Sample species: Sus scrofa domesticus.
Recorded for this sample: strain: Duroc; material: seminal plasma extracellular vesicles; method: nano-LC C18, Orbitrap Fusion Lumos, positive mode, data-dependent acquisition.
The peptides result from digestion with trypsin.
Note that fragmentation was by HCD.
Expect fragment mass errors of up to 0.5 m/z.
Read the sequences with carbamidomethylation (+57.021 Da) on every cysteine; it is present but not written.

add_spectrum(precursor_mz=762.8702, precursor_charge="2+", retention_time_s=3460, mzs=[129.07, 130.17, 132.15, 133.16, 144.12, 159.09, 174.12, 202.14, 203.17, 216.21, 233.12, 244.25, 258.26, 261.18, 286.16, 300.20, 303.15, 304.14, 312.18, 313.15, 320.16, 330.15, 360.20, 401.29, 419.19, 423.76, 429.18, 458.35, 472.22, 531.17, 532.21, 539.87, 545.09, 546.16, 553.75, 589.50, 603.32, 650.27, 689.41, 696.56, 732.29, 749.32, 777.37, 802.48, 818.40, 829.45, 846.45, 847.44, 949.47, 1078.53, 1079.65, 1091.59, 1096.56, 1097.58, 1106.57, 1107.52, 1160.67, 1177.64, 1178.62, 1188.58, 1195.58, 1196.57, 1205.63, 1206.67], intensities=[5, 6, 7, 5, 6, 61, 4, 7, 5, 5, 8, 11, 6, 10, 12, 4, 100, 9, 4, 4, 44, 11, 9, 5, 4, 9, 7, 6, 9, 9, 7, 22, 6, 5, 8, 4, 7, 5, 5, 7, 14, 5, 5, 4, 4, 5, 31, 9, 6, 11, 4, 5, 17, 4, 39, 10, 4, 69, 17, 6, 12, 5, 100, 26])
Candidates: {"NSQVFRNPYVWD": "99%"}
Mods: none
Molecular formula: C70H97N19O20
Precursor mass error: +6.6 ppm
Intensity explained: 74%
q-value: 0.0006
Order not fixed by the main ion series: N1-S2, W11-D12
Assignments: 320.16: y2, 419.19: y3, 949.47: y7, 1096.56: y8, 1195.58: y9, 202.14: b2, 330.15: b3, 429.18: b4, 732.29: b6, 846.45: b7, 423.76: b7++, 472.22: b8++, 1106.57: b9, 1205.63: b10, 303.15: y2-NH3, 539.87: y8-H2O++, 312.18: b3-H2O, 829.45: b7-NH3, 1188.58: b10-NH3, 174.12: a2, 1078.53: y8-H2O or a9, 1177.64: a10 or y9-H2O, 159.09: Imm-W, 847.44: b7 isotope, 1097.58: y8 isotope, 1107.52: b9 isotope, 1196.57: y9 isotope, 1206.67: b10 isotope